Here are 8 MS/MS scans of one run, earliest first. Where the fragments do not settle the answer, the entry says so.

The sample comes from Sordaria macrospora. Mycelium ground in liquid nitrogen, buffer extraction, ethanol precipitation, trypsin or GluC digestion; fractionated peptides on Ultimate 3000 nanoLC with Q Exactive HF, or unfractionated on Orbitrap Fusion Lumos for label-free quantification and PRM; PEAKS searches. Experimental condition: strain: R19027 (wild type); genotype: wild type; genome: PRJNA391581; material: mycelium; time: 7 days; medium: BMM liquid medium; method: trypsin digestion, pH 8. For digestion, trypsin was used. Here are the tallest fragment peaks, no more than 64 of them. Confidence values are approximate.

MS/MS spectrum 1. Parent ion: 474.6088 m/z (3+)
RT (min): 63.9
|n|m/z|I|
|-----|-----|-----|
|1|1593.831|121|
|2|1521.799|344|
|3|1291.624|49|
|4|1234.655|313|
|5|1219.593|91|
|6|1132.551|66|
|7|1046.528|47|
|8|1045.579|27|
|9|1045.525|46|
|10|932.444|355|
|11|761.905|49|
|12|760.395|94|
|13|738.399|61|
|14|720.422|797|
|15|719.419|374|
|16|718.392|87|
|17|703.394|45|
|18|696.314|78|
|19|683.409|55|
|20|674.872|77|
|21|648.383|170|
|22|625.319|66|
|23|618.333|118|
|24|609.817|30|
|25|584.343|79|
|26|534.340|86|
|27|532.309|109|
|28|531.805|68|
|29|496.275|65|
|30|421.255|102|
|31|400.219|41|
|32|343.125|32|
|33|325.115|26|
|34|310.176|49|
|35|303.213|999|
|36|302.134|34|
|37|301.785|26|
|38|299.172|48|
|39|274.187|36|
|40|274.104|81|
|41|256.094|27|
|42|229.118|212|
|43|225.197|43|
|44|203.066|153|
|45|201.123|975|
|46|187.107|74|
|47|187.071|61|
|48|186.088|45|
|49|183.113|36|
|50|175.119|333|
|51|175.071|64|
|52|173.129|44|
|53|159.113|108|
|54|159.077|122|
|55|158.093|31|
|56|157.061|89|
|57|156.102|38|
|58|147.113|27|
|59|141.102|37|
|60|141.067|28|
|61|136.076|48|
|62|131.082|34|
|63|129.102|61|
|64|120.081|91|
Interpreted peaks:
* 584.343 = b6
* 625.319 = y5
* 496.275 = y4
* 129.102 = y1-18
* 738.399 = y6
* 683.409 = b7
* 310.176 = y2
* 136.076 = imm Y
* 400.219 = b4
* 147.113 = y1
Best candidate: KGDVIAVLESVYK as its M+1 isotope
ID confidence: 0.90
Calculated mass: 1419.7973 Da
Backbone bonds with an ion: 7 of 12

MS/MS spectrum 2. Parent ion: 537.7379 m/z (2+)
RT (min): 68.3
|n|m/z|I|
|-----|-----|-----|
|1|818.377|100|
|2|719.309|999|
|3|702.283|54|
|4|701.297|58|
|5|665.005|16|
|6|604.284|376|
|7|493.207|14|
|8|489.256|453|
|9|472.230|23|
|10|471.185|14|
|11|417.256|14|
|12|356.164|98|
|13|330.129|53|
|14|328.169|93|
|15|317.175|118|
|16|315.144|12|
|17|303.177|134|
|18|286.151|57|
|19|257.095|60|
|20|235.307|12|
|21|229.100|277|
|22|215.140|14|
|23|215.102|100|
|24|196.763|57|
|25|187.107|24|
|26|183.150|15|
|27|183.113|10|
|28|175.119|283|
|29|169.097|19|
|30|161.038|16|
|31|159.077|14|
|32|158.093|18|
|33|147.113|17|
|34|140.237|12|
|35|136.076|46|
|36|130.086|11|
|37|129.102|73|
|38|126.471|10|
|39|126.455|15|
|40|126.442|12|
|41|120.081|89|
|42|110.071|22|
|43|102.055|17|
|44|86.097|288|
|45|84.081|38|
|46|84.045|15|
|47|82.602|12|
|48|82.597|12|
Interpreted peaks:
* 719.309 = y5
* 489.256 = y3
* 604.284 = y4
* 86.097 = imm L/I
* 175.119 = y1
* 229.100 = a2
* 303.177 = y2
* 215.102 = internal-VD
* 818.377 = y6
* 356.164 = b3
* 328.169 = a3
* 257.095 = b2
* 701.297 = y5-18
* 286.151 = y2-17
* 702.283 = y5-17
* 330.129 = internal-VDD
* 187.107 = internal-VD-28
* 472.230 = y3-17
* 158.093 = y1-17
* 84.045 = imm Q-17
* 471.185 = b4
* 315.144 = internal-WQ
Best candidate: C[Pyro-carbamidomethyl]LVDDWQR
ID confidence: 0.75

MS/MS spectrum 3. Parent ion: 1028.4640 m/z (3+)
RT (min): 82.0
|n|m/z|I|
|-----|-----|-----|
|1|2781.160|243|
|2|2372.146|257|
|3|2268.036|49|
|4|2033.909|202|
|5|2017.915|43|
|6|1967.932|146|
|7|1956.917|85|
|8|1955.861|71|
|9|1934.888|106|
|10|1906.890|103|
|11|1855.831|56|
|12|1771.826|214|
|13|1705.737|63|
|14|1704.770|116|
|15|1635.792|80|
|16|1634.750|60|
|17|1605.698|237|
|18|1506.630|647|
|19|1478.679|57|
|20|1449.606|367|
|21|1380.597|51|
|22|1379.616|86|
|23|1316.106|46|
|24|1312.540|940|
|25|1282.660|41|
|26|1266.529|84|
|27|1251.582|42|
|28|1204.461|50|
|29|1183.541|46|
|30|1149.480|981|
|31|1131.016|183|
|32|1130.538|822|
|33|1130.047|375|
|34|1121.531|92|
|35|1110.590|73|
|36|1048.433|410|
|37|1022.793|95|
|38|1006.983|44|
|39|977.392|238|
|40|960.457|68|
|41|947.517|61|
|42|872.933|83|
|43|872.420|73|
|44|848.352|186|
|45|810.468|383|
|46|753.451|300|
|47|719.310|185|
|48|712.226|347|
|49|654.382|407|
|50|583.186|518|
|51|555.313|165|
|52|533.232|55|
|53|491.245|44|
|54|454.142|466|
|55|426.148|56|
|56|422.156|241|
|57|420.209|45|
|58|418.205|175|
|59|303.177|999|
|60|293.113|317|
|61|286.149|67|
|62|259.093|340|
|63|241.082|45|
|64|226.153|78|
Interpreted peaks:
* 303.177 = y2
* 1149.480 = y9
* 1312.540 = y10
* 1506.630 = y12
* 583.186 = b4
* 454.142 = b3
* 1048.433 = y8
* 654.382 = internal-PKDTLV
* 1130.047 = y19(2+)
* 1449.606 = y11
* 712.226 = b5
* 259.093 = internal-EE
* 293.113 = internal-YE
* 2372.146 = y20
* 422.156 = internal-YEE
* 977.392 = y7
* 1605.698 = y13
* 1771.826 = b15
* 2033.909 = y17
* 848.352 = y6
* 719.310 = y5
* 418.205 = y3
* 555.313 = internal-PKDTL
* 1704.770 = y14
* 1934.888 = b16
* 1906.890 = a16
* 1022.793 = precursor-17(3+)
* 1121.531 = y19-17(2+)
* 1379.616 = b11
* 1266.529 = b10
* 226.153 = internal-PK
* 286.149 = y2-17
* 1478.679 = b12
* 426.148 = a3
* 533.232 = y4
* 241.082 = internal-EE-18
* 2017.915 = b17-18
Best candidate: C[Pyro-carbamidomethyl]FYEELPKDTLVVGHYTAEEWDDQR
ID confidence: 0.70

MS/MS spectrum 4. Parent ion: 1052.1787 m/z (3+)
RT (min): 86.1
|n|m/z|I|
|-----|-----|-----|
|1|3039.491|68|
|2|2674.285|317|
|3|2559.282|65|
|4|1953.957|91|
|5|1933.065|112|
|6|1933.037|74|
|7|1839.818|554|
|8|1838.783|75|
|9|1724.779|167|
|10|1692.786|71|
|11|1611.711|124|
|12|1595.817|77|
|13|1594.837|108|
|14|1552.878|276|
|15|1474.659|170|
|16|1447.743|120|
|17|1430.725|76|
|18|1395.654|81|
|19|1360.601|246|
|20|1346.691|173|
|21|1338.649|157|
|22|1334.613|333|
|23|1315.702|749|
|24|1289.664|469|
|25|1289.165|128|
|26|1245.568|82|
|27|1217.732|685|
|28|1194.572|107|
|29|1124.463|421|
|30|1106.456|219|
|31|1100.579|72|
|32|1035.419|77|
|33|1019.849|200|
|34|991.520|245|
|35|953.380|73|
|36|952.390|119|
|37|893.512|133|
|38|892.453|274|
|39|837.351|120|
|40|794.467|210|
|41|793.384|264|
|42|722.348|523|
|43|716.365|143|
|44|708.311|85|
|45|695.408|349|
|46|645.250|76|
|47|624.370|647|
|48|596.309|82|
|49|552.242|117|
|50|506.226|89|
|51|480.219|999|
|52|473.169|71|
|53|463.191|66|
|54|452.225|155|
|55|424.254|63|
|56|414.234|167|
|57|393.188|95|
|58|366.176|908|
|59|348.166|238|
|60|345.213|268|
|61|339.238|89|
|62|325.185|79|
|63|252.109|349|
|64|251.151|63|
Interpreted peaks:
* 480.219 = b4
* 366.176 = b3
* 1315.702 = y12
* 1217.732 = y12-98
* 624.370 = y6-98
* 1839.818 = b16
* 722.348 = y6
* 1124.463 = b10
* 252.109 = internal-HN
* 695.408 = y7-98
* 1334.613 = b12
* 892.453 = y8
* 345.213 = y3
* 793.384 = y7
* 991.520 = y9
* 348.166 = b3-18
* 1106.456 = b10-18
* 1724.779 = b15
* 414.234 = y4-98
* 452.225 = a4
* 716.365 = internal-PIKFDD
* 1289.165 = y24-98(2+)
* 837.351 = b7
* 952.390 = b8
* 1933.065 = y18-98
* 1594.837 = y15-98
* 339.238 = internal-PIK
* 506.226 = internal-KFDD
* 708.311 = b6
* 325.185 = internal-PNL
* 1035.419 = b9-18
* 1430.725 = y13
* 645.250 = internal-PMEDTA
* 473.169 = internal-PMED
* 3039.491 = y27
* 463.191 = b4-17
* 424.254 = internal-PNLV
* 251.151 = internal-LH
Best candidate: DLHNPMEDTAPIKFDDPNLVVAPLS[Phospho]PTK
ID confidence: 0.98
Calculated mass: 3153.5094 Da
Backbone bonds with an ion: 15 of 27

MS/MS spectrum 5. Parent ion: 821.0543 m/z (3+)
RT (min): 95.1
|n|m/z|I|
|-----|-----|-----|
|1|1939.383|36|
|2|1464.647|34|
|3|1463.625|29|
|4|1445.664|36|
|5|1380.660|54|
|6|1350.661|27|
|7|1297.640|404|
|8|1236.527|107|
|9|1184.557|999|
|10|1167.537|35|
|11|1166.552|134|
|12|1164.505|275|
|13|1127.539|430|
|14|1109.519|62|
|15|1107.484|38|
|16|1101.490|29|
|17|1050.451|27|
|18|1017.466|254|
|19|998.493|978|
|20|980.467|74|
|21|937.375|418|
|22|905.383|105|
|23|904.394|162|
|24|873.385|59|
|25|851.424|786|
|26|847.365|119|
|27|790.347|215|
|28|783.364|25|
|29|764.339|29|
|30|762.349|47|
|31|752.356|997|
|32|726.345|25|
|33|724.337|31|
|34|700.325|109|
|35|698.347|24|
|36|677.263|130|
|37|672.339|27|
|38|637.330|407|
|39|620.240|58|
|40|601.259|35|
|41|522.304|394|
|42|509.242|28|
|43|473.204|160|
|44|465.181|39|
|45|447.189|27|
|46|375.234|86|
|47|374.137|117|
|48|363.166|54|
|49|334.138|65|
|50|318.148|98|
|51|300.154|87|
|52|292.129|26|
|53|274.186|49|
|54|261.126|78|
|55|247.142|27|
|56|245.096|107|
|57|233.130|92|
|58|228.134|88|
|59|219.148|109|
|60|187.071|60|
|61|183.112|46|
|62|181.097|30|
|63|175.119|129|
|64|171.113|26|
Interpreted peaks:
* 1184.557 = y10
* 752.356 = y6
* 998.493 = y8
* 851.424 = y7
* 1127.539 = y9
* 637.330 = y5
* 1297.640 = y11
* 522.304 = y4
* 1164.505 = b11
* 1017.466 = b10
* 904.394 = b9
* 1166.552 = y10-18
* 677.263 = internal-PMEVM[Dioxidation]G
* 175.119 = y1
* 847.365 = b8
* 219.148 = internal-FV-28
* 318.148 = internal-GLM[Oxidation]
* 233.130 = internal-LM[Oxidation]-28
* 228.134 = b3
* 300.154 = internal-LGE
* 375.234 = y3
* 261.126 = internal-LM[Oxidation]
* 334.138 = internal-GEF
* 1109.519 = y9-18
* 187.071 = internal-GE
* 620.240 = internal-PMEVM[Dioxidation]
* 274.186 = y2
* 1167.537 = y10-17
* 247.142 = internal-FV
* 447.189 = internal-M[Oxidation]LGE
* 171.113 = internal-GL
Best candidate: AGVPMEVM[Dioxidation]GLM[Oxidation]LGEFVDDFTVR
ID confidence: 0.45
Lower-ranked matches: AGVPM[Dioxidation]EVMGLM[Oxidation]LGEFVDDFTVR (0.40)

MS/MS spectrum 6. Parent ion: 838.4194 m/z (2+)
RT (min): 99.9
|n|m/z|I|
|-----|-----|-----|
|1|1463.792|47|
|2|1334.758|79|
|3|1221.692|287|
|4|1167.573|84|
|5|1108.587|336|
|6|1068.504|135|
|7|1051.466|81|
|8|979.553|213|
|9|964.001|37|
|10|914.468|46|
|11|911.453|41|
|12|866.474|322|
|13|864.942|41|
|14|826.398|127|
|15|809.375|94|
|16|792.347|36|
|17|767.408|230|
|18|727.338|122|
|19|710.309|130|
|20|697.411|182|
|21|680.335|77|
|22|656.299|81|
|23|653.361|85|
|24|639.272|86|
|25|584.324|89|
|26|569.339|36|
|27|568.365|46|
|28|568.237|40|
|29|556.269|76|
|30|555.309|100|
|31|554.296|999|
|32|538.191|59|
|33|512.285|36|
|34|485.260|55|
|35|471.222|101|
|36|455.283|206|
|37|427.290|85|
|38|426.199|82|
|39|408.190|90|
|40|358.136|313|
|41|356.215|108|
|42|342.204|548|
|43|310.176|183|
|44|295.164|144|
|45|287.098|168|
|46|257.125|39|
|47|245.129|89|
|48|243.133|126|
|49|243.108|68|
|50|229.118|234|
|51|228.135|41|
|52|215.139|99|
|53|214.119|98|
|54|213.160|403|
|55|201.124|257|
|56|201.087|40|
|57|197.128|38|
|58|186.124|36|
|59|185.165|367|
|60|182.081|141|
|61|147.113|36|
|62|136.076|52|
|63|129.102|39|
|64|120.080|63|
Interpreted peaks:
* 358.136 = b4
* 287.098 = b3
* 295.164 = y2
* 182.081 = y1
* 1068.504 = b11
* 710.309 = b8-17
* 826.398 = b9
* 727.338 = b8
* 471.222 = b5
* 809.375 = b9-17
* 639.272 = b7-17
* 1167.573 = b12
* 656.299 = b7
* 243.108 = internal-GNA
* 136.076 = imm Y
* 568.237 = b6-17
* 257.125 = internal-NAA
Best candidate: DGNAINAAVQNVVDLY
ID confidence: 0.99
Calculated mass: 1674.8213 Da
Backbone bonds with an ion: 10 of 15

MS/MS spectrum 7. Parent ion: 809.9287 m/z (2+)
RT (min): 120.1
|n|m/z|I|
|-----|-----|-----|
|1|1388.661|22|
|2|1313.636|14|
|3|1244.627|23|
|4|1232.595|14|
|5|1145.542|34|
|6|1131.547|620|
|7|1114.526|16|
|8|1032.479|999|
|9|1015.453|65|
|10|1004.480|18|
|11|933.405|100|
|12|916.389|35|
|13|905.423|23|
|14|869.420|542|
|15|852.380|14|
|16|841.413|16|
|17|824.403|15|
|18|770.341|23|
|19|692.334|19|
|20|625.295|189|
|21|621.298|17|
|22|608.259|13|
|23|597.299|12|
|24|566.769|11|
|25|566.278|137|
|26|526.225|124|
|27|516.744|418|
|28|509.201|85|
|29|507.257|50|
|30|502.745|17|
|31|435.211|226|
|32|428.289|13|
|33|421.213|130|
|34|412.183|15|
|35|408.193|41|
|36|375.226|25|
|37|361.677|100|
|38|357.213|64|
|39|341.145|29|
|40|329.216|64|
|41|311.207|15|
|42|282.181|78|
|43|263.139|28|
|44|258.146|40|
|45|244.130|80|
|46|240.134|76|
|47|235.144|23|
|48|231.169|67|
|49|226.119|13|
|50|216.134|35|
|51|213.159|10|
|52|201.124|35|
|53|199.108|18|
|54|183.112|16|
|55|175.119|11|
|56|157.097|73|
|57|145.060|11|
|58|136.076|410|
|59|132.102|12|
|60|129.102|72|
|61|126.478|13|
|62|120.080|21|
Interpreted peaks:
* 1032.479 = b10
* 1131.547 = b11
* 869.420 = b9
* 136.076 = imm Y
* 625.295 = b7
* 526.225 = internal-PGADAN
* 244.130 = internal-SGV
* 240.134 = internal-LSG-18
* 157.097 = internal-GV
* 129.102 = internal-GV-28
* 231.169 = y2
* 1015.453 = b10-17
* 357.213 = y4-18
* 507.257 = internal-PFYV
* 408.193 = internal-PFY
* 258.146 = internal-LSG
* 201.124 = internal-LS
* 341.145 = internal-PGAD
* 263.139 = internal-YV
* 375.226 = y4
* 235.144 = internal-YV-28
* 1244.627 = b12
* 1388.661 = b14
* 120.080 = imm F
* 1004.480 = a10
* 1114.526 = b11-17
* 183.112 = internal-LS-18
* 412.183 = internal-PGADA
* 852.380 = b9-17
* 1313.636 = b13-18
* 226.119 = internal-PGA
* 608.259 = b7-17
* 132.102 = y1
* 597.299 = a7
* 145.060 = internal-SG
* 213.159 = y2-18
Best candidate: VPGADANPFYVLSGVL
ID confidence: 0.85
Calculated mass: 1617.8403 Da
Backbone bonds with an ion: 7 of 15

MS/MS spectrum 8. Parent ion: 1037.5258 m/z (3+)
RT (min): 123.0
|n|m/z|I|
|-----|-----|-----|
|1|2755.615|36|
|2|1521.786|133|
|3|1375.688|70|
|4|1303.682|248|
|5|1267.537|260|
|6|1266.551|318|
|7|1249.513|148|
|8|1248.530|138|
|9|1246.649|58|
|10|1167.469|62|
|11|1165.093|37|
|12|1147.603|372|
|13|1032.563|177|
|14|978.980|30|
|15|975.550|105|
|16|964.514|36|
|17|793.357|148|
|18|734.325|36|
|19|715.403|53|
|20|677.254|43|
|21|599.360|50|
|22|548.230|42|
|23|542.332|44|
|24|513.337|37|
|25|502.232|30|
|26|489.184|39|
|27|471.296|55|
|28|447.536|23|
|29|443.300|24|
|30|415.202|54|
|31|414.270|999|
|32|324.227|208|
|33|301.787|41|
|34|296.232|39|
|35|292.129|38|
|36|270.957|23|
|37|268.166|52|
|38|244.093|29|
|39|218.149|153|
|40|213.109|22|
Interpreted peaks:
* 414.270 = y4
* 1147.603 = y11
* 1266.551 = b11
* 1303.682 = y13
* 324.227 = internal-PLI
* 1032.563 = y10
* 218.149 = y2
* 1249.513 = b11-17
* 793.357 = b7
* 1248.530 = b11-18
* 1521.786 = y15
* 975.550 = y9
* 1167.469 = b10
* 1246.649 = y12
* 471.296 = internal-PLIF
* 415.202 = internal-PM[Oxidation]AV
* 715.403 = y7
* 268.166 = internal-PVA
* 542.332 = internal-PLIFA
* 677.254 = b6-17
* 292.129 = b2
* 513.337 = y5
* 244.093 = internal-NE
Best candidate: QYSPM[Oxidation]AVNEMVPLIFAGVN[Deamidated]GFLDSVPVAK
ID confidence: 0.98
Calculated mass: 3109.5504 Da
Backbone bonds with an ion: 14 of 28